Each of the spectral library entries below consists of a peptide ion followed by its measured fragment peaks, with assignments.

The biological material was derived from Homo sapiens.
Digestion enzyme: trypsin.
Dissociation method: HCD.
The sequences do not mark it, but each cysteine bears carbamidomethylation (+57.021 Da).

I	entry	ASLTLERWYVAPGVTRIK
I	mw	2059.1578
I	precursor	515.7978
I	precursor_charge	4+
102.06|6% "imm(E)"
110.07|10%
113.07|6%
115.09|4%
120.08|23%
129.10|18% "y1-H2O+"
130.07|10%
130.09|11% "y1-NH3+"
131.08|25% "a2+"
136.08|26% "imm(Y)"
141.10|4%
143.12|4%
147.11|15% "y1+"
155.08|9% "int PG"
159.08|19% "b2+"
159.09|9% "imm(W)"
173.08|9%
173.13|21% "int SL-CO"
183.11|5% "int SL-H2O"
187.14|15% "int LT-CO"
197.13|4% "int LT-H2O"
201.12|11% "int SL"
215.14|10% "int LT"
219.13|4%
223.11|10%
254.15|12% "b3-H2O+"
261.13|4%
305.16|4%
327.23|5%
355.20|4% "b4-H2O+"
385.75|100% "y7++"
411.22|11%
421.27|16% "y8++"
467.76|6%
481.26|7%
493.79|4%
511.29|5%
567.32|5%
597.01|4% "y15+++"
607.30|4%
616.42|8% "y5+"
642.40|7%
668.38|4%
673.44|38% "y6+"
770.49|99% "y7+"
787.94|5% "y13++"
788.44|5% "y13++ iso1"
805.39|7%
841.53|21% "y8+"
844.49|8% "y14++"
844.98|6%
847.45|5%
849.42|14%
895.01|8% "y15++"
918.48|7%
940.59|5% "y9+"
948.50|11%
962.50|6%
991.53|5%
1019.53|17%
1061.58|6%
1132.63|8%
1133.61|6%
1219.63|4%
Confidence: very high

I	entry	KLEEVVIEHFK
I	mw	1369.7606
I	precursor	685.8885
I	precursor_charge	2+
110.07|23% "imm(H)"
120.08|5% "imm(F)"
129.10|100% "y1-H2O+"
147.11|7% "y1+"
197.17|13%
213.12|8%
224.18|7% "b2-H2O+"
225.16|6% "b2-NH3+"
242.19|17% "b2+"
243.13|5% "int LE"
249.10|5% "int EH-H2O"
257.14|4% "int HF-CO"
267.11|6% "int EH"
276.17|3% "y2-H2O+"
285.14|10% "int HF"
294.18|33% "y2+"
325.22|3%
353.22|8% "b3-H2O+"
358.16|6% "int EEV"
371.23|9% "b3+"
372.18|6% "int LEE"
380.19|3% "int IEH"
414.18|3% "int EHF"
431.24|34% "y3+"
457.23|5% "int EEVV"
471.24|6% "int LEEV"
479.26|3% "int VIEH"
482.26|5% "b4-H2O+"
500.27|8% "b4+"
525.31|6%
530.79|6% "b9-NH3++"
539.30|27% "b9++"
542.27|6% "y4-H2O+"
560.28|18% "y4+"
570.31|5%
571.34|6%
581.33|3% "b5-H2O+"
598.84|7%
599.34|19% "b5+"
612.84|8% "b10++"
613.34|11% "b10++ iso1"
621.84|10% "y10++"
626.33|5%
673.37|23% "y5+"
676.89|9% "p-H2O++"
677.38|22% "p-NH3++"
698.41|11% "b6+"
772.44|32% "y6+"
811.50|11% "b7+"
836.42|10%
871.50|26% "y7+"
940.53|27% "b8+"
949.51|5%
982.55|3%
983.49|5%
1000.54|26% "y8+"
1049.60|5% "a9+"
1077.60|15% "b9+"
1111.59|9%
1129.59|66% "y9+"
1224.66|7% "b10+"
1225.65|5% "y10-NH3+"
1242.67|38% "y10+"
1244.66|9%
Confidence: very high